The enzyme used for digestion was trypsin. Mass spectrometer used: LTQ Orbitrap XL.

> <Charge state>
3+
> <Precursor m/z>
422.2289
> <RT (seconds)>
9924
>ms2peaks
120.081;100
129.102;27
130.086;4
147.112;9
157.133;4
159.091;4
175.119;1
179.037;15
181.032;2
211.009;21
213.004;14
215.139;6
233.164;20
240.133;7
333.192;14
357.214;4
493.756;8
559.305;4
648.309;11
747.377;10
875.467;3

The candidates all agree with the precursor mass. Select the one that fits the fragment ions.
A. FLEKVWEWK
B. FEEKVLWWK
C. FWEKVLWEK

A: FLEKVWEWK. Matched b and y ions: 6 for A, 3 for B and 2 for C.

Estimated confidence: very strong
Peak labels:
120.081  Imm-F
129.102  y1-H2O+
130.086  y1-NH3+
147.112  y1+
159.091  Imm-W
233.164  a2+
333.192  y2+
357.214  int EKV
493.756  y7-H2O++
559.305  y8++
648.309  y4+
747.377  y5+
875.467  y6+